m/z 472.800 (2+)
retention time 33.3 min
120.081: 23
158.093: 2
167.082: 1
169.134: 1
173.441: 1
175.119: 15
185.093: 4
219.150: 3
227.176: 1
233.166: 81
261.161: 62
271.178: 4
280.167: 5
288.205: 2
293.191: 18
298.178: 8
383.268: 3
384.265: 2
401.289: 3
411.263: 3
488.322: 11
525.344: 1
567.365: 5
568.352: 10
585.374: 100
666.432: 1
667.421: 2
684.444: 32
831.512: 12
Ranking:
#1 IFVPSLLR 99%
PTMs: none | Intensity explained: 98% | Bond coverage: 7 of 7 | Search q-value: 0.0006 | Stretches of unproven order: none
Fragment matches:
- immonium F, 120.081
- y1-NH3, 158.093
- int(PS-H2O), 167.082
- y1, 175.119
- int(PS), 185.093
- int(LL), 227.176
- a2, 233.166
- b2, 261.161
- y2-NH3, 271.178
- int(PSL-H2O), 280.167
- y2, 288.205
- y5++, 293.191
- int(PSL), 298.178
- y3-NH3, 384.265
- y3, 401.289
- int(PSLL), 411.263
- y4, 488.322
- y5-H2O, 567.365
- y5-NH3, 568.352
- y5, 585.374
- y6-H2O, 666.432
- y6-NH3, 667.421
- y6, 684.444
- y7, 831.512

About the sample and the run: Sample: Fusobacterium nucleatum subsp. nucleatum ATCC 23726. Sample details: strain: ATCC 23726. Proteins were cut into peptides with trypsin. Fragmentation: HCD; instrument: Orbitrap Fusion.